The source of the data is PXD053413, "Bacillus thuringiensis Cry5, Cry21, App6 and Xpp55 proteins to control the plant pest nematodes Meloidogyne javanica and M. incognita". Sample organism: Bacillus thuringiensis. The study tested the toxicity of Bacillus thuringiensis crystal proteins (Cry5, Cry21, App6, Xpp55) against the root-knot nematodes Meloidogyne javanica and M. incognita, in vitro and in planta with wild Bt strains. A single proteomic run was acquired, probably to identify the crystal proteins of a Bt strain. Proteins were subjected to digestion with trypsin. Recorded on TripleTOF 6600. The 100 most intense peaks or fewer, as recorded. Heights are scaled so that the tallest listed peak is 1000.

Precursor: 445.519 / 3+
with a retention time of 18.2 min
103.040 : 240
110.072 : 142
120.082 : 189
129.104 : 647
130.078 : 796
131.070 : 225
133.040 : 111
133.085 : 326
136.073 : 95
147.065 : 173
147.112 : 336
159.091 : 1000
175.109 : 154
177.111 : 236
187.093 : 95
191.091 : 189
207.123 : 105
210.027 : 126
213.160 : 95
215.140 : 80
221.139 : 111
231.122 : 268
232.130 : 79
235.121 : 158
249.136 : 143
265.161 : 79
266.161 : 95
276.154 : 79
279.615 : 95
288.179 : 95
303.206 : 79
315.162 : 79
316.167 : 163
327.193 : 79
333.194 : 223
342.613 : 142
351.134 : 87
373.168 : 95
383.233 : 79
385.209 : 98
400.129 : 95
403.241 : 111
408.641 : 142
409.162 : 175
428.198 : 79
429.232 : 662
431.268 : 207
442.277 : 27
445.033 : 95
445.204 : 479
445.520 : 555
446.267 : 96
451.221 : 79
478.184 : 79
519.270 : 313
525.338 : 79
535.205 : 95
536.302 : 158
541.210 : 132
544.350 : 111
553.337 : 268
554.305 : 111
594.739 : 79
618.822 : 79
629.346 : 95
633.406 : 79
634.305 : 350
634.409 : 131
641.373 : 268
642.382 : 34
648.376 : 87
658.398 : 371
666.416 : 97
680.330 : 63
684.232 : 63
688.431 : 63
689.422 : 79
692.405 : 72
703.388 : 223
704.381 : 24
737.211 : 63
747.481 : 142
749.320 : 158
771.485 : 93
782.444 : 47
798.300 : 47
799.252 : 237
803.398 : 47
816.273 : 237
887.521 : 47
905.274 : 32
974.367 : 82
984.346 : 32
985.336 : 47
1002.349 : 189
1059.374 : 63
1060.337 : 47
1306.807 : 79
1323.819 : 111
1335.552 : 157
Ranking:
  KHC(cam)C(cam)DDWWK (99%)
Mods: carbamidomethylation on C3 and carbamidomethylation on C4 | Backbone bonds with an ion: 6 of 8 | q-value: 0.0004 | Precursor neutral mass: 1333.535 Da
Peak assignments:
ion	m/z
imm(H)	110.07
y_1-H2O+	129.10
y_1+	147.11
imm(W)	159.09
b_2-NH3+	249.14
b_2+	266.16
y_2-NH3+	316.17
y_2+	333.19
b_5-NH3++	342.61
b_5++	351.13
b_6-NH3++	400.13
b_6++	408.64
b_3-NH3+	409.16
parent+++	445.52
y_3+	519.27
y_7++	535.21
y_4+	634.31
b_5-NH3+	684.23
y_5+	749.32
b_6-NH3+	799.25
b_6+	816.27
b_7-H2O+	984.35
b_7-NH3+	985.34
b_7+	1002.35